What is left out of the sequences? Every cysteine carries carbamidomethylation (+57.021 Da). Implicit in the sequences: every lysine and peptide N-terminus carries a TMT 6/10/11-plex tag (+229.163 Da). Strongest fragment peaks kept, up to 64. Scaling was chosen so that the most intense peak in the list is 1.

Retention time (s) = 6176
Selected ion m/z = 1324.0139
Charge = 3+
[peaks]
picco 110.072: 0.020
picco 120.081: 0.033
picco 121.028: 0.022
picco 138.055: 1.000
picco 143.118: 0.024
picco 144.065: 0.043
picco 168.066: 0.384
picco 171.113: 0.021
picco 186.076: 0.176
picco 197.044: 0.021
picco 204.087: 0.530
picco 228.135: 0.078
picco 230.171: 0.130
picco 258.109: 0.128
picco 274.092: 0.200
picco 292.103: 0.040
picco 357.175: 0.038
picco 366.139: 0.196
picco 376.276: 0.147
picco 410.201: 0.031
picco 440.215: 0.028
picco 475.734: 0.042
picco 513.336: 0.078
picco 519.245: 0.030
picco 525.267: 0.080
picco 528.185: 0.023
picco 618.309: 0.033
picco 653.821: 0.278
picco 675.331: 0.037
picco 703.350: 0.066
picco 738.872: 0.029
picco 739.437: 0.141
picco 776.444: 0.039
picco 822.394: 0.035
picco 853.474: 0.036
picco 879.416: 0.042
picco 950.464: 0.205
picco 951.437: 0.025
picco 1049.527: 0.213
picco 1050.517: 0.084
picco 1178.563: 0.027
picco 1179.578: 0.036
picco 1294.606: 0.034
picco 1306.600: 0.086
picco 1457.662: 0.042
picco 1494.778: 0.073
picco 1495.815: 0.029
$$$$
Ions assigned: [(376.276, "y1 +K"), (513.336, "y2 +H"), (739.437, "y4 +PE"), (853.474, "y5 +N"), (1179.578, "y7 +YY"), (1294.606, "y8 +D"), (1457.662, "y9 +Y"), (519.245, "b2 +EC"), (618.309, "b3 +V"), (675.331, "b4 +G"), (822.394, "b5 +F"), (879.416, "b6 +G"), (950.464, "b7 +A"), (1049.527, "b8 +V"), (228.135, "int. GAV"), (357.175, "int. VQE"), (110.072, "imm(H)"), (120.081, "imm(F)"), (230.171, "whole tag")]
Leading candidate: ECVGFGAVQEVAVGLVQPASATLYDYYNPEHK
Confidence: good
PTMs: only the fixed ones
Matched intensity: 27%
Bond coverage: 14 of 31
Protein match: C4a anaphylatoxin (A0ABI7YU38)
Taxon: Felis catus
Order taken from the database: E1-C2, Q9-L23, P29-E30

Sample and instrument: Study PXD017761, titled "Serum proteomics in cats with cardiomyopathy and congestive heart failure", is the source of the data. Sample from Felis catus. The study looks for serum protein biomarkers of feline primary cardiomyopathy with congestive heart failure. Serum from cats with cardiomyopathy and congestive heart failure, cats with asymptomatic cardiomyopathy and healthy cats was compared by TMT-based quantitative proteomics. Each run is a TMT sixplex pool of five samples plus a pooled internal standard. Recorded for this sample: material: serum. Digestion: trypsin. Instrument | Q Exactive.